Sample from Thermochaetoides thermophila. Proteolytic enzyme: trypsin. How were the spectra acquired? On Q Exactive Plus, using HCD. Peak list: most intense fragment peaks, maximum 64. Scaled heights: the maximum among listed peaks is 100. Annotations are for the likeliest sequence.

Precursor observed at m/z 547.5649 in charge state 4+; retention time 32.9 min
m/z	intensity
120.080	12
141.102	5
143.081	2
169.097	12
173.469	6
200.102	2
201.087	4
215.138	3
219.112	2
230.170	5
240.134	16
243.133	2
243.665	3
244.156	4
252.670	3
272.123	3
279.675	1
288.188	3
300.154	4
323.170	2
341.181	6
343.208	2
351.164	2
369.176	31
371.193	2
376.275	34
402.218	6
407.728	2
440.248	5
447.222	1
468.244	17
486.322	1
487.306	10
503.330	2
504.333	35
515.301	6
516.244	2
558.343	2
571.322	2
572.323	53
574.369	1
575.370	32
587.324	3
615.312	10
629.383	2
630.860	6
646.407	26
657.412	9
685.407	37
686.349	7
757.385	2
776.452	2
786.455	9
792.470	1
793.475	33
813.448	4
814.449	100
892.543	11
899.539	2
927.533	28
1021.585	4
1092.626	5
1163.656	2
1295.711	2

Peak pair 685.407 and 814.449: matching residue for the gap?
Between the peaks lies a gap of 129.042, matching glutamate (E), for which the residue mass is 129.043.

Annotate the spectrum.
ion	m/z
b6	814.449
b4	572.323
b5	685.407
y2	504.333
y1	376.275
y5	793.475
y3	575.370
internal PAAE	369.176
b7	927.533
y4	646.407
internal PAAEV	468.244
internal PAA	240.134
internal PA	169.097
Imm-F	120.080
y6	892.543
internal PAAEVF	615.312
a3	487.306
a5	657.412
a6	786.455
y10 2+	630.860
b2	402.218
b3	515.301
y8	1092.626
internal PA-CO	141.102
intact tag	230.170
y7	1021.585
y2-NH3 2+	244.156
internal GIE	300.154
internal AE	201.087
y2 2+	252.670
internal AAE	272.123
y3 2+	288.188
internal IE-CO	215.138
a7	899.539
y9	1163.656
y3-NH3	558.343
internal AA	143.081
y4-NH3	629.383
internal AQ	200.102
b11	1295.711
internal IE	243.133
internal FA	219.112
internal AAEV	371.193
y5-NH3	776.452
internal AEVF	447.222
y3-NH3 2+	279.675
y2-H2O	486.322

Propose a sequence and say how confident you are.
[+229.1629]-GDLGIEIPAAEVFAAQK[+229.1629] (0.99)

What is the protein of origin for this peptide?
Pyruvate kinase (CTHT_0017880, G0S2N6, Chaetomium thermophilum), residues 278 to 294.

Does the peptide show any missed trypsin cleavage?
No missed sites.

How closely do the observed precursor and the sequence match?
That is an error of -2.2 ppm, since the calculated m/z is 547.5661.

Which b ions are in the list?
b2, b3, b4, b5, b6, b7 and b11.